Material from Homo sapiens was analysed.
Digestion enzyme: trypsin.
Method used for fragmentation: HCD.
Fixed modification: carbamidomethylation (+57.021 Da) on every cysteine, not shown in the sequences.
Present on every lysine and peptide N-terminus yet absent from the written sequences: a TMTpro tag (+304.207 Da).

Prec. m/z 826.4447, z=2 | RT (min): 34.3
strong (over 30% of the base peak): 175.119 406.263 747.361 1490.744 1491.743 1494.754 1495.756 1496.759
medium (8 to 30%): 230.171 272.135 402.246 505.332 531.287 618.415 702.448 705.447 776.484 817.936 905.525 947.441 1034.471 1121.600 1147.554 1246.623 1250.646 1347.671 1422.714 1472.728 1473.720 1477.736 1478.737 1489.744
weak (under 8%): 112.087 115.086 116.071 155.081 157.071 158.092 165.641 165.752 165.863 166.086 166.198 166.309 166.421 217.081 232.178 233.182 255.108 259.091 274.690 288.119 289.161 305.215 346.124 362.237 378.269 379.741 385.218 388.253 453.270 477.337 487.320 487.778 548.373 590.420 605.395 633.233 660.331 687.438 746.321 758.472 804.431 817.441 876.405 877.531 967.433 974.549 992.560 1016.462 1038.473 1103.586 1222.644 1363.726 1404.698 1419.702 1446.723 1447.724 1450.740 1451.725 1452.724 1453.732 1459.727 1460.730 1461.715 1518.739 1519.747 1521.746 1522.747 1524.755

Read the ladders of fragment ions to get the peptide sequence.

A neutral mass of 1650.875 Da follows from the precursor at m/z 826.4447 with charge 2+.

y ladder, read from the C-terminal end, beginning with water plus a proton (19.018):
y1 175.119: +156.101 = R
y2 289.161: +114.042 = N
y3 402.246: +113.085 = L/I
y4 531.287: +129.041 = E
y5 660.331: +129.044 = E
y6 747.361: +87.030 = S
y7 876.405: +129.044 = E
y8 947.441: +71.036 = A
y9 1034.471: +87.030 = S
y10 1147.554: +113.083 = L/I
y11 1246.623: +99.069 = V
From the last y ion to the whole peptide (MH+): 405.26 = T with the terminal +304.21

From a start of one proton (1.007), the b ions read from the N-terminal end:
b1 406.263: +405.256 = T with the terminal +304.21
b2 505.332: +99.069 = V
b3 618.415: +113.083 = L/I
b4 705.447: +87.032 = S
b5 776.484: +71.037 = A
b6 905.525: +129.041 = E
b7 992.560: +87.035 = S
b8 1121.600: +129.040 = E
b9 1250.646: +129.046 = E
b10 1363.726: +113.080 = L/I
Difference between MH+ less water and the last b ion: 270.15 = a gap that could be N + R

Sequence matched: TVLSAESEELNR (theoretical mass 1650.875 Da). Note that the steps do not separate L from I.

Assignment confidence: very high
Ion assignments:
112.087 imm(R-NH3)
158.092 y1-NH3
175.119 y1
272.135 y2-NH3
288.119 internal-SAE
289.161 y2
305.215 tag ion
346.124 internal-ESE
378.269 a1
385.218 y3-NH3
402.246 y3
406.263 b1
477.337 a2
487.320 b2-H2O
505.332 b2
531.287 y4
590.420 a3
618.415 b3
660.331 y5
687.438 b4-H2O
705.447 b4
747.361 y6
758.472 b5-H2O
776.484 b5
817.441 prec-H2O^2
817.936 prec-NH3^2
876.405 y7
877.531 a6
905.525 b6
947.441 y8
974.549 b7-H2O
992.560 b7
1016.462 y9-H2O
1034.471 y9
1103.586 b8-H2O
1121.600 b8
1147.554 y10
1222.644 a9
1246.623 y11
1250.646 b9
1363.726 b10
1460.730 b11-NH3